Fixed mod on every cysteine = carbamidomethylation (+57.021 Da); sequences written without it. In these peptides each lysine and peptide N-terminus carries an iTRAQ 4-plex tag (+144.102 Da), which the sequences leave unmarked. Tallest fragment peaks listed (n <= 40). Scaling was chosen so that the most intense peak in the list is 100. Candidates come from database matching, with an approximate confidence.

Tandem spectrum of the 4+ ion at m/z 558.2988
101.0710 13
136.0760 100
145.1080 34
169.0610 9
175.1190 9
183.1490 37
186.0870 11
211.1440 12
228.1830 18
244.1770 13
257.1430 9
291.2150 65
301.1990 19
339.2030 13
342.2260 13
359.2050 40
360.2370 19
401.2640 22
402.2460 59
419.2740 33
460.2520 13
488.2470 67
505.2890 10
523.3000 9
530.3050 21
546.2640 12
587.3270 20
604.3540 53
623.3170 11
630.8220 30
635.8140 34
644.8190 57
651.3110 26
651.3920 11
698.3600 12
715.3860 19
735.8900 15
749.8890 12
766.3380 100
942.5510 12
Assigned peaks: imm Y (136.0760), b_5 (766.3380), b_3 (488.2470), y_1 (291.2150), y_2-NH3 (402.2460), b_8++ (644.8190), y_4 (604.3540), b_2 (359.2050), internal PI-CO (183.1490), whole tag (145.1080), b_8-H2O++ (635.8140), y_2 (419.2740), b_4 (651.3110), y_2-H2O (401.2640), y_3-NH3 (530.3050), y_4-NH3 (587.3270), y_5-NH3 (715.3860), internal SK (360.2370), b_1 (244.1770), imm Q (101.0710), a_3 (460.2520), internal SK-H2O (342.2260), internal PIQ (339.2030), internal PI (211.1440), y_7 (942.5510), b_10++ (749.8890), a_4 (623.3170), y_9++ (651.3920), internal QG (186.0870), internal YSK-H2O (505.2890), internal YSK (523.3000)
Sequence: VDEYDYSKPIQGQQK (0.99)
Modified residues: only the fixed ones | Calculated mass: 2229.1643 Da | Mass error: +0.8 ppm | From protein: Succinate dehydrogenase [ubiquinone] flavoprotein subunit, mitochondrial (Sdha, Q8K2B3) | Organism: Mus musculus

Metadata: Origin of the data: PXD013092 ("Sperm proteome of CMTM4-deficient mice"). The sample was taken from Mus musculus. Sample conditions: material: sperm; itraq mix: Cmtm4 knockout and wild type. Proteolysis was carried out with trypsin. MS/MS acquired on Q Exactive.